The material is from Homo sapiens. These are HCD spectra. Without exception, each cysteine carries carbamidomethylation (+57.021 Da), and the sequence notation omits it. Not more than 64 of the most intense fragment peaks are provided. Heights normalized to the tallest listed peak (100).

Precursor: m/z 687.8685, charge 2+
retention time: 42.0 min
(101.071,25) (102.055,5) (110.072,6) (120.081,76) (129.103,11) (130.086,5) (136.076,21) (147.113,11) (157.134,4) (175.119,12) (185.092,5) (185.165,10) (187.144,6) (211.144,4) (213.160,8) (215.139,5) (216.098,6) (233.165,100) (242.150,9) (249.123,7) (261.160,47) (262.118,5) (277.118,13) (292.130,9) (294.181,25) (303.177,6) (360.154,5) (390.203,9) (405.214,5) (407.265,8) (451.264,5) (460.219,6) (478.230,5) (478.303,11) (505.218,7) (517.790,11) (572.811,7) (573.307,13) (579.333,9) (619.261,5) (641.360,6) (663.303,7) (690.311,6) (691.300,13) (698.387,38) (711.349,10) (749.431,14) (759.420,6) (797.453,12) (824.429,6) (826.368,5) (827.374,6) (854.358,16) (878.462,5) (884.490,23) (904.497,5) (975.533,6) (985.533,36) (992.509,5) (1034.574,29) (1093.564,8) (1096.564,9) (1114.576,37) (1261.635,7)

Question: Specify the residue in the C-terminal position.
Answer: That is lysine (K).

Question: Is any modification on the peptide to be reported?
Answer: None.

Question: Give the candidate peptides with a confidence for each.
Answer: LFETSVGYAIFK (confident, 99%)

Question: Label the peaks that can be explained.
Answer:
* 233.165 = a2
* 120.081 = imm F
* 261.160 = b2
* 698.387 = y6
* 1114.576 = y10
* 985.533 = y9
* 294.181 = y2
* 884.490 = y8
* 136.076 = imm Y
* 277.118 = int. FE
* 797.453 = y7
* 478.303 = y4
* 129.103 = y1-H2O
* 147.113 = y1
* 1096.564 = y10-H2O
* 390.203 = b3
* 292.130 = int. GYA
* 407.265 = y3
* 249.123 = int. FE-CO
* 1261.635 = y11
* 641.360 = y5
* 102.055 = imm E
* 130.086 = y1-NH3
* 405.214 = int. GYAI

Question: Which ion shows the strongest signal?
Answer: You are looking at a2 at m/z 233.165, which corresponds to the first 2 residues (LF), charge 1+, minus CO.

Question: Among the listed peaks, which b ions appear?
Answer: b2 and b3.